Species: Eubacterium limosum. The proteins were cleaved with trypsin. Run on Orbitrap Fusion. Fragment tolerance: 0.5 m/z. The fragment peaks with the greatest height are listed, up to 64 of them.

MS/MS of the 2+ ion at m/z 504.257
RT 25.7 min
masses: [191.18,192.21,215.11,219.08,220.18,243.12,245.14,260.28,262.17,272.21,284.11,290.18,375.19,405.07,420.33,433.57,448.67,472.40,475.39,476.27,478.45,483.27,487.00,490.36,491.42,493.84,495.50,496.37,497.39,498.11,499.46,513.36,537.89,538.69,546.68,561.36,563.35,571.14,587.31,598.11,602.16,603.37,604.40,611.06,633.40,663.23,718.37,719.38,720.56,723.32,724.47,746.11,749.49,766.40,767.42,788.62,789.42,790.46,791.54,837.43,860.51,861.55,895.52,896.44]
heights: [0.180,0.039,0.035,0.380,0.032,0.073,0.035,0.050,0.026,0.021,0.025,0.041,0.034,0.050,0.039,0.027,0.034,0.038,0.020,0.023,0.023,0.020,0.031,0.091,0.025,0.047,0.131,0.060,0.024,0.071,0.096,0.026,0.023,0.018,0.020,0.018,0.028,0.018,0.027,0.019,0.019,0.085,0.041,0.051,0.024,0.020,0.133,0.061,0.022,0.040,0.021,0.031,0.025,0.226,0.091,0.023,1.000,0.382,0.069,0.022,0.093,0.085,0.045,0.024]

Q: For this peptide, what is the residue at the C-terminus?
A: K, lysine.

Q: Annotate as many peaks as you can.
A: 375.19 -> y3+, 490.36 -> y4+, 603.37 -> y5+, 718.37 -> y6+, 789.42 -> y7+, 860.51 -> y8+, 219.08 -> b2+, 290.18 -> b3+, 633.40 -> b6+, 245.14 -> y2-NH3+, 272.21 -> b3-H2O+, 191.18 -> a2+, 495.50 -> p-H2O++, 491.42 -> y4+ isotope, 604.40 -> y5+ isotope, 719.38 -> y6+ isotope, 790.46 -> y7+ isotope

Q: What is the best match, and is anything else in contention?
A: FAADLDIDK, probability 99%

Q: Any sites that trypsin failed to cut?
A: Missed sites: 0.